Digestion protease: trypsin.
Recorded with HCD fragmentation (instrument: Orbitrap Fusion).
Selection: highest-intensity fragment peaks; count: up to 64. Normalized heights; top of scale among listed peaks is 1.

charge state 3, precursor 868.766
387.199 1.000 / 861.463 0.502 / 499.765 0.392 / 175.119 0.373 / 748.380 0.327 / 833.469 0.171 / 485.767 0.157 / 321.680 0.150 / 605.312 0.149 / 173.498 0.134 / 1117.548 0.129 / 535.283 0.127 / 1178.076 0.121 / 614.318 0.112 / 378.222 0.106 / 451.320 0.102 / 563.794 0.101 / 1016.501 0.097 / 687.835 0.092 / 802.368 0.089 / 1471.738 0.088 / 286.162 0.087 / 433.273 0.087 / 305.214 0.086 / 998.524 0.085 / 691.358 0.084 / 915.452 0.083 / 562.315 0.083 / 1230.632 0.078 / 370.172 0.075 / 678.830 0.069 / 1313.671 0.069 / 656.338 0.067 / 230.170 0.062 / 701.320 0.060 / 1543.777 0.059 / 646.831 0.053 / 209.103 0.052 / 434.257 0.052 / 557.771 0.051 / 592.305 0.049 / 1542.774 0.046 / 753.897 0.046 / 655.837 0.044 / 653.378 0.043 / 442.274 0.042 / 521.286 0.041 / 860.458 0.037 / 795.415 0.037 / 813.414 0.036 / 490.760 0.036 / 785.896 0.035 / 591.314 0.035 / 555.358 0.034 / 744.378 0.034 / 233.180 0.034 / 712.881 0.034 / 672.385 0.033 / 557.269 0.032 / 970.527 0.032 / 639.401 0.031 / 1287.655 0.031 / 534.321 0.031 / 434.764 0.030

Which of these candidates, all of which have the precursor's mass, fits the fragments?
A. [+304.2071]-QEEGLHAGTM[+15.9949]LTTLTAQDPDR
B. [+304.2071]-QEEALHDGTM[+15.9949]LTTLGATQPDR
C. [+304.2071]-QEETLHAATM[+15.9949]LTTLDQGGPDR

It is A, [+304.2071]-QEEGLHAGTM[+15.9949]LTTLTAQDPDR. Counting the matched b and y ions gives 20 for A, 6 for B and 5 for C.

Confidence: near certain
Fragment matches: 387.20 = y3; 861.46 = b5; 499.77 = b6++; 175.12 = y1; 748.38 = b4; 833.47 = a5; 605.31 = b9-H2O++; 1117.55 = y10; 535.28 = b7++; 614.32 = b9++; 563.79 = b8++; 1016.50 = y9; 687.84 = b10++; 802.37 = y7; 1471.74 = y14-CH4SO; 433.27 = b1; 305.21 = whole tag; 998.52 = b6; 691.36 = b3; 915.45 = y8; 562.32 = b2; 1230.63 = y11; 370.17 = y3-NH3; 678.83 = b10-H2O++; 1313.67 = y12-CH4SO; 701.32 = y6; 1543.78 = y15-CH4SO M+1; 209.10 = HA internal; 1542.77 = y15-CH4SO; 490.76 = b6-H2O++; 785.90 = b12-H2O++; 744.38 = b11++; 970.53 = a6; 534.32 = a2